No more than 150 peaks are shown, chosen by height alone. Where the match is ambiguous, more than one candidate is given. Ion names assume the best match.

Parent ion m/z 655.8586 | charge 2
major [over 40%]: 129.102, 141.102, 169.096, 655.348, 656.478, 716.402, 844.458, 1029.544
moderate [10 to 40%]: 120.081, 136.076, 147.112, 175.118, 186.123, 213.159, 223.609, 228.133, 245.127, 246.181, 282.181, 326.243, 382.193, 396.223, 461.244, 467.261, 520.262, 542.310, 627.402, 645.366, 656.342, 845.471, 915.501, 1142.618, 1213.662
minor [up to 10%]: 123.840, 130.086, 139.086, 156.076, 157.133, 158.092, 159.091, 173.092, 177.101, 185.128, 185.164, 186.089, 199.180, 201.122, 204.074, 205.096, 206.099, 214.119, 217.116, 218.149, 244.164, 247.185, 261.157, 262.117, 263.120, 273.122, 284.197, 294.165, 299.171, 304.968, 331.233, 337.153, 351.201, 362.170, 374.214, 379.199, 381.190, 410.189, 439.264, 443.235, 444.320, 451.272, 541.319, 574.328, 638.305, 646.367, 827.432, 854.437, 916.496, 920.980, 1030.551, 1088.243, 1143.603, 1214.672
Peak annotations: 175.118 (y1 +R), 374.214 (y3 +QA), 461.244 (y4 +S), 574.328 (y5 +L), 645.366 (y6 +A), 716.402 (y7 +A), 844.458 (y8 +Q), 915.501 (y9 +A), 1029.544 (y10 +N), 1142.618 (y11 +L), 1213.662 (y12 +A), 169.096 (b2 +PA), 282.181 (b3 +L), 396.223 (b4 +N), 467.261 (b5 +A), 158.092 (y1-NH3), 443.235 (y4-H2O), 827.432 (y8-NH3), 379.199 (b4-NH3), 141.102 (a2), 439.264 (a5), 157.133 (int. AL-CO), 185.128 (int. AL), 201.122 (int. LS), 228.133 (int. LN), 299.171 (int. ALN), 646.367 (y6 isotope), 916.496 (y9 isotope), 1030.551 (y10 isotope), 1214.672 (y12 isotope)
Sequence: PALNAQAALSQAR (0.99)
Mods: none; Intensity explained: 46%; Bonds covered: 11 of 12; Precursor neutral mass: 1309.703 Da

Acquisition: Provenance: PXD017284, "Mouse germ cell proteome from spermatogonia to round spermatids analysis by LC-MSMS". Organism(s): Mus musculus. The sample: material: male germ cells; fraction: fraction 5. Protease: trypsin. Acquisition details: instrument Q Exactive HF, fragmentation HCD.